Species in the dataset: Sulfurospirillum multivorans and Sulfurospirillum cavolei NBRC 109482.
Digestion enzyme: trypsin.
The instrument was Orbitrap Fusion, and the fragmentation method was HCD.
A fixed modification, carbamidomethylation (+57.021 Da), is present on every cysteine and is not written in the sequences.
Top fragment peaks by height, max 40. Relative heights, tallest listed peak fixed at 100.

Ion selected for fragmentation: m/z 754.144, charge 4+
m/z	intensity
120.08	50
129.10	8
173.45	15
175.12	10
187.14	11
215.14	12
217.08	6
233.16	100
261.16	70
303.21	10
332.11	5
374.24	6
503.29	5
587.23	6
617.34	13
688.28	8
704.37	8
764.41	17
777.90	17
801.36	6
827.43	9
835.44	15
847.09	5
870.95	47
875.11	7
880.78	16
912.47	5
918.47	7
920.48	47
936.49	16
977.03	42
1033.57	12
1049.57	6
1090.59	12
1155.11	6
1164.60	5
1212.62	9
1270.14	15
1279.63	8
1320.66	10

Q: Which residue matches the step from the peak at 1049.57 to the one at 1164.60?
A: Subtraction gives 115.03, which matches the residue mass of aspartate (D) (115.03).

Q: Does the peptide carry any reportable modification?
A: None.

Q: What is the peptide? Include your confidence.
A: LFLTDDENLLVSVFKDDLTAFNAEKR (99%)

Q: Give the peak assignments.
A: 120.08 imm(F); 175.12 y1; 187.14 int. LT-CO; 215.14 int. LT; 217.08 int. TD; 233.16 a2; 261.16 b2; 303.21 y2; 332.11 int. TDD; 374.24 b3; 503.29 y4; 617.34 y5; 704.37 y12²⁺; 764.41 y6; 777.90 y13²⁺; 827.43 y14²⁺; 835.44 y7; 847.09 y22³⁺; 870.95 y15²⁺; 880.78 y23³⁺; 918.47 y24³⁺; 920.48 y16²⁺; 936.49 y8; 977.03 y17²⁺; 1033.57 y18²⁺; 1049.57 y9; 1090.59 y19²⁺; 1155.11 y20²⁺; 1164.60 y10; 1212.62 y21²⁺; 1270.14 y22²⁺; 1279.63 y11; 1320.66 y23²⁺

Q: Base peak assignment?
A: m/z 233.16 represents a2, namely the first 2 residues (LF), charge 1+, minus CO.

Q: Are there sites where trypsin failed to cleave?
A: Number missed: 2, directly after K15 and K25.

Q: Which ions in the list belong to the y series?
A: y1, y2, y4, y5, y6, y7, y8, y9, y10, y11, y12, y13, y14, y15, y16, y17, y18, y19, y20, y21, y22, y23 and y24.

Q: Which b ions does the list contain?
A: b2 and b3.